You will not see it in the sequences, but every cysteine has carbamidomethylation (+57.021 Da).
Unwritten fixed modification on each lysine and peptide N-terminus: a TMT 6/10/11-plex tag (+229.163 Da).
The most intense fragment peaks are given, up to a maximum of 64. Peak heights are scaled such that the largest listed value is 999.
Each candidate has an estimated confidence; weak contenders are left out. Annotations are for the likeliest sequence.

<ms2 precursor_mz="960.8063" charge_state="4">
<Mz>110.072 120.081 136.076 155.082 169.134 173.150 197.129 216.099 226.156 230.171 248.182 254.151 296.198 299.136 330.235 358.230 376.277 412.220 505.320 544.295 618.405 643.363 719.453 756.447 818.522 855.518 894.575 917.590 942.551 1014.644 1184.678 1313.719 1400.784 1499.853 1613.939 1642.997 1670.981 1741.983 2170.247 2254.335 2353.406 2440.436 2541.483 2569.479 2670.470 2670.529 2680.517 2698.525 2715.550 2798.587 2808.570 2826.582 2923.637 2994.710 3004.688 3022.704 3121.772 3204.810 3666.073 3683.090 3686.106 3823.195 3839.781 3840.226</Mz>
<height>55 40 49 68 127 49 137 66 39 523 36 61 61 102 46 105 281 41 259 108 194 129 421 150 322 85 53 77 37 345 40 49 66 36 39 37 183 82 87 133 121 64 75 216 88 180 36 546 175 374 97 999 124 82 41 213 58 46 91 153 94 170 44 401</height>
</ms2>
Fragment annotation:
y1 +K	376.277
y2 +E	505.320
y3 +L	618.405
y4 +T	719.453
y5 +V	818.522
y6 +V	917.590
y7 +P	1014.644
y10 +EEQ	1400.784
y15	2170.247
b1 +Q	358.230
b3 +GE	544.295
b4 +V	643.363
b5 +I	756.447
b6 +V	855.518
b7 +S	942.551
b9 +IE	1184.678
b10 +E	1313.719
b11 +K	1670.981
b14 +PKE	2254.335
b15 +V	2353.406
b16 +S	2440.436
b17 +E	2569.479
b18 +E	2698.525
b19 +Q	2826.582
b20 +P	2923.637
b21 +V	3022.704
b22 +V	3121.772
b18-H2O	2680.517
b19-H2O	2808.570
b21-H2O	3004.688
b23-H2O	3204.810
a1	330.235
a17	2541.483
a18	2670.529
a19	2798.587
a21	2994.710
parent	3840.226
int. PV-CO	169.134
int. PV	197.129
int. PVV	296.198
cleaved tag	230.171
What it could be:
1. QGEVIVSIEEKPKEVSEEQPVVTLEK (prob. 0.99)
PTMs: only the fixed ones | Mass error: +0.2 ppm | Intensity explained: 82% | Bonds covered: 21 of 25 | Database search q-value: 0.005 | Species: Homo sapiens | Neutral mass: 3839.196 Da

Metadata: Sample: Homo sapiens. The sample: strain: iPSC line with NKX2-1 GFP and SFTPC tdTomato reporters; material: iPSC-derived alveolar epithelial type 2 cells; genotype: doxycycline-inducible KRAS G12D in AAVS1; extract: whole proteome; tmt mix: doxycycline vs vehicle. Protease for the digest: trypsin. The instrument used was Q Exactive HF-X. Peaks come from MaxQuant's processed lists, in which most multiply charged fragments are given as 1+.